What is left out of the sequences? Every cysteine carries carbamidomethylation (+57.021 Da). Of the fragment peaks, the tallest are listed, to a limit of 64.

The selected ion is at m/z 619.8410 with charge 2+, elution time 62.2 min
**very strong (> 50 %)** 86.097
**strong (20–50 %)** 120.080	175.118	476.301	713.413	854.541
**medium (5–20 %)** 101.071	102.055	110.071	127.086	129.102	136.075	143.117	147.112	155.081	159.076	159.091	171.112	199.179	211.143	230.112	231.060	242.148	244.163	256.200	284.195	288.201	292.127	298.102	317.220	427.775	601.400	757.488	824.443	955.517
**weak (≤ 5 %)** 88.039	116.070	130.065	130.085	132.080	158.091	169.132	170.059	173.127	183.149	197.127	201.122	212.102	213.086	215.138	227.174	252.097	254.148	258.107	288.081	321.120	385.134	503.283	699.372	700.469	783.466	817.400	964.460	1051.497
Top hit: DDGPPGVSLLIR
Posterior probability: 99%
Modified residues: none; Monoisotopic mass: 1237.6667 Da; Error: +0.6 ppm; Share of listed intensity explained: 40%; Cleavages seen: 8 of 11; Precursor neutral mass: 1237.667 Da; Order not shown by the fragments: S8-L10
Identified fragments: 175.118 y1; 288.201 y2; 601.400 y5; 700.469 y6; 757.488 y7; 854.541 y8; 427.775 y8++; 476.301 y9++; 231.060 b2; 288.081 b3; 385.134 b4; 158.091 y1-NH3; 88.039 a1; 254.148 int. PGV; 86.097 immonium L/I

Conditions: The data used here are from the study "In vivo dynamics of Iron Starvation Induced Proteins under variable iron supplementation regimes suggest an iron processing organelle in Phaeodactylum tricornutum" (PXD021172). Sample organism: Phaeodactylum tricornutum. Conditions of this sample: material: cells. Proteins were subjected to digestion with trypsin. Acquisition was done on Q Exactive Plus.